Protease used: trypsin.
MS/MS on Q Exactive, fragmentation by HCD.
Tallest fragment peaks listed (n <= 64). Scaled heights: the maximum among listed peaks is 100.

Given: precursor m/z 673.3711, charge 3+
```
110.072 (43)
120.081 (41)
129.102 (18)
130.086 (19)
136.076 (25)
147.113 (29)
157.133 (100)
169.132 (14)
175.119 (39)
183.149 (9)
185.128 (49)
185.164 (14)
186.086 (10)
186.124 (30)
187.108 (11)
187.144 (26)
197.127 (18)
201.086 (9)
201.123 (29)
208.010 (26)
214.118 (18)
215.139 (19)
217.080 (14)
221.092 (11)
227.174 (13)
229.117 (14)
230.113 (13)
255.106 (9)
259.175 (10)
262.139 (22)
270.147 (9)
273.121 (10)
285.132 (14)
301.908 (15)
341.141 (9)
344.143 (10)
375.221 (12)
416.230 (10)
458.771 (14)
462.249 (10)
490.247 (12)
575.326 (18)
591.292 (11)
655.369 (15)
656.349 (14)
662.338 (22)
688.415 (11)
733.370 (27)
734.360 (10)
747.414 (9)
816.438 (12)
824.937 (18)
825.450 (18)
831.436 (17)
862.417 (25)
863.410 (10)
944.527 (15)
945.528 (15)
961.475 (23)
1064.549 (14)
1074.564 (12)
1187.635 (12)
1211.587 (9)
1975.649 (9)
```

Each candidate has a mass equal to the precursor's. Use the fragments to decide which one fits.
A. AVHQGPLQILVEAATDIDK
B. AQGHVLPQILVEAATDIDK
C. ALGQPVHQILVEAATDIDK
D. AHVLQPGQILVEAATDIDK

Choice C (ALGQPVHQILVEAATDIDK). The counts of b and y ions that match are 14 for A, 14 for B, 16 for C and 14 for D.

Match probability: 99%
Interpreted peaks: 147.113 y1 | 262.139 y2 | 375.221 y3 | 490.247 y4 | 591.292 y5 | 662.338 y6 | 733.370 y7 | 862.417 y8 | 961.475 y9 | 1074.564 y10 | 1187.635 y11 | 824.937 y15^2 | 185.128 b2 | 831.436 b8 | 416.230 b8^2 | 944.527 b9 | 129.102 y1-H2O | 130.086 y1-NH3 | 816.438 y15-NH3^2 | 157.133 a2 | 169.132 int(PV-CO) | 186.086 int(GQ) | 197.127 int(PV) | 201.086 int(EA) | 201.123 int(VE-CO) | 217.080 int(TD) | 227.174 int(IL) | 229.117 int(VE) | 344.143 int(DID) | 575.326 int(PVHQI) | 688.415 int(PVHQIL) | 110.072 imm. H | 945.528 b9 isotope